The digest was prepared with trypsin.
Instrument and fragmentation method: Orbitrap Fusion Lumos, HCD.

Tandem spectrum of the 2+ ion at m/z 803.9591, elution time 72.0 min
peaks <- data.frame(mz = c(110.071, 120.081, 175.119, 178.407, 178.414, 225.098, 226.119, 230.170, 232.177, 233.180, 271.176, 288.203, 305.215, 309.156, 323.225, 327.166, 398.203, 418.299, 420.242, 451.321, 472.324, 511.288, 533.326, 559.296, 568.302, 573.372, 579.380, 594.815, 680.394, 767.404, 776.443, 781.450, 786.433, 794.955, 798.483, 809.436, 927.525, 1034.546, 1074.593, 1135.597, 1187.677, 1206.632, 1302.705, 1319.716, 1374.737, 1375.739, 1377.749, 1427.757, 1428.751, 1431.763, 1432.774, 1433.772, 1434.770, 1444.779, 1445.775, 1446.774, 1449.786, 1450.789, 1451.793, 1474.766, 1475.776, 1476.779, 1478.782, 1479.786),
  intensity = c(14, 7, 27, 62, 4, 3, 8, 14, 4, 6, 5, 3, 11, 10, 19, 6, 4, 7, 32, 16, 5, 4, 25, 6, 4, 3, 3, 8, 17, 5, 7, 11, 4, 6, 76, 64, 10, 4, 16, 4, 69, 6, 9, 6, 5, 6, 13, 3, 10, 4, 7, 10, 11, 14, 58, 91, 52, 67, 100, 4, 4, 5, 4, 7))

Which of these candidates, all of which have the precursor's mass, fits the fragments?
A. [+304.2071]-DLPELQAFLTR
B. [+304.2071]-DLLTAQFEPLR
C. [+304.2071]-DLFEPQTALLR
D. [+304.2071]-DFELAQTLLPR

C, that is, [+304.2071]-DLFEPQTALLR.

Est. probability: 0.99
Annotation: 175.119 (y(1)) | 288.203 (y(2)) | 472.324 (y(4)) | 573.372 (y(5)) | 798.483 (y(7)) | 927.525 (y(8)) | 1074.593 (y(9)) | 1187.677 (y(10)) | 420.242 (b(1)) | 533.326 (b(2)) | 680.394 (b(3)) | 809.436 (b(4)) | 1034.546 (b(6)) | 1135.597 (b(7)) | 1206.632 (b(8)) | 1319.716 (b(9)) | 271.176 (y(2)-NH3) | 781.450 (y(7)-NH3) | 794.955 (parent-H2O^2) | 309.156 (internal PQT-H2O) | 327.166 (internal PQT) | 398.203 (internal PQTA) | 511.288 (internal PQTAL) | 120.081 (F immonium) | 305.215 (intact tag)